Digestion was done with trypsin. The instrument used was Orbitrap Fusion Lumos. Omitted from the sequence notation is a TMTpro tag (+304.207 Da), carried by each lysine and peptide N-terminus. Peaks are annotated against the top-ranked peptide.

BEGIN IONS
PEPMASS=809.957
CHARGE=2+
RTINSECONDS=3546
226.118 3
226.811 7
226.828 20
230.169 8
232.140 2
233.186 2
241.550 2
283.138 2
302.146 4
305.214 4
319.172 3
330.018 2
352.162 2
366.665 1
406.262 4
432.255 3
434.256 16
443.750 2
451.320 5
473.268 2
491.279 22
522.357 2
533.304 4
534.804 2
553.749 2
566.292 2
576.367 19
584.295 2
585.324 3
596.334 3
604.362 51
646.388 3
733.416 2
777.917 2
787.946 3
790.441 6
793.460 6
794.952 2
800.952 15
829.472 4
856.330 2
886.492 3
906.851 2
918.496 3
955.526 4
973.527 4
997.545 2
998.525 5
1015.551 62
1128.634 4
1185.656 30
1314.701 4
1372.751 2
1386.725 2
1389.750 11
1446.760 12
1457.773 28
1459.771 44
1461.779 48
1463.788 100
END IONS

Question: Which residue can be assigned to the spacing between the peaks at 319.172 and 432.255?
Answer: The interval measures 113.083 and matches leucine or isoleucine (L/I), residue mass 113.084.

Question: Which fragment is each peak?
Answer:
| m/z | ion |
|---|---|
| 232.140 | y(2) +GR |
| 319.172 | y(3) +S |
| 432.255 | y(4) +L |
| 533.304 | y(5) +T |
| 646.388 | y(6) +I |
| 733.416 | y(7) +S |
| 790.441 | y(8) +G |
| 918.496 | y(9) +Q |
| 1015.551 | y(10) +P |
| 1128.634 | y(11) +L |
| 1185.656 | y(12) +G |
| 434.256 | b(1) +E |
| 491.279 | b(2) +G |
| 604.362 | b(3) +L |
| 829.472 | b(5) +PQ |
| 886.492 | b(6) +G |
| 973.527 | b(7) +S |
| 302.146 | y(3)-NH3 |
| 997.545 | y(10)-H2O |
| 998.525 | y(10)-NH3 |
| 473.268 | b(2)-H2O |
| 406.262 | a(1) |
| 576.367 | a(3) |
| 800.952 | precursor-H2O++ |
| 226.118 | PQ internal |
| 283.138 | PQG internal |
| 305.214 | whole tag |

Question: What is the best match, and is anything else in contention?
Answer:
#1 EGLPQGSITLSGR	confident, 99%

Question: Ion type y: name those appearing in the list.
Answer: y2, y3, y4, y5, y6, y7, y8, y9, y10, y11 and y12.

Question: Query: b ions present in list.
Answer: b1, b2, b3, b5, b6 and b7.